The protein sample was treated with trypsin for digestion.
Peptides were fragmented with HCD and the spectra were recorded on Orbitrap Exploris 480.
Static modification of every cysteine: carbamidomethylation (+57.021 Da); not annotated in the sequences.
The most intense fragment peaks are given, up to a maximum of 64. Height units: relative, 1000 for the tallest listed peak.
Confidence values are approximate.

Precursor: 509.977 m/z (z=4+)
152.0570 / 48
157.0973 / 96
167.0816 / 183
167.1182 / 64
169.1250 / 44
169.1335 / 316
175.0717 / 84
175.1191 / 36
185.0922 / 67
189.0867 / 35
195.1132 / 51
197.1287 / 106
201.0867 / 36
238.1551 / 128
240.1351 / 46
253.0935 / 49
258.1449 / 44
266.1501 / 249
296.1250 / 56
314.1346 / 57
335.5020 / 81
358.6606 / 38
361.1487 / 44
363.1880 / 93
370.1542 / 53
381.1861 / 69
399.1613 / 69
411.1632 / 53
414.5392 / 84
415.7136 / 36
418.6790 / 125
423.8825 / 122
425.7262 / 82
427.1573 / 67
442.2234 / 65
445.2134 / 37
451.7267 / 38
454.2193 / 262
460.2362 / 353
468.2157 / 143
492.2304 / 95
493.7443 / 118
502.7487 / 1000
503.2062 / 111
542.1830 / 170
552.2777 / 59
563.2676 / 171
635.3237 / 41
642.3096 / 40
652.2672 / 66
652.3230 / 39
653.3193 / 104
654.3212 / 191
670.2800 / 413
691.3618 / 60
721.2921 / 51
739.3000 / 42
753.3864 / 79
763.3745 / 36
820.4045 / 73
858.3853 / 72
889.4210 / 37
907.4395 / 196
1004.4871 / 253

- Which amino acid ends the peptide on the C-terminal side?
  Lysine (K)

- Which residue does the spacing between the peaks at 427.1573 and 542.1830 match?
  The spacing of 115.0257 matches aspartate (D), whose residue mass is 115.0269.

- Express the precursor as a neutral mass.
  2035.879 Da, i.e. (m/z − 1.00728) × 4.

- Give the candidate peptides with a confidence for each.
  {"SSDHDKS[Phospho]PVPSEKAESEK": 0.99}

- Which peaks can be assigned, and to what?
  [(157.0973, "int PS-CO"), (167.0816, "int PS-H2O"), (169.1335, "int PV-CO"), (175.0717, "b2"), (185.0922, "int PS"), (197.1287, "int PV"), (201.0867, "int AE"), (253.0935, "int DH"), (258.1449, "y2-H2O"), (296.1250, "int PSE-H2O"), (314.1346, "int PSE"), (335.5020, "y9^3"), (363.1880, "y3"), (370.1542, "b7-H3PO4^2"), (381.1861, "int HDK"), (399.1613, "a4"), (418.6790, "b8-H3PO4^2"), (427.1573, "b4"), (445.2134, "y8-H2O^2"), (454.2193, "y8^2"), (468.2157, "b9-H3PO4^2"), (492.2304, "y4"), (493.7443, "y9-H2O^2"), (502.7487, "y9^2"), (542.1830, "b5"), (552.2777, "y10^2"), (563.2676, "y5"), (635.3237, "y12-H3PO4^2"), (642.3096, "int PSEKAE"), (652.2672, "b6-H2O"), (670.2800, "b6"), (691.3618, "y6"), (739.3000, "b7-H3PO4"), (820.4045, "y7"), (889.4210, "y8-H2O"), (907.4395, "y8"), (1004.4871, "y9")]

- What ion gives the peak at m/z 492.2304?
  The peak at m/z 492.2304 belongs to y4, i.e. the last 4 residues (ESEK), charge 1+.

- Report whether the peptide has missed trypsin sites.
  The peptide has 2, after K6 and K13.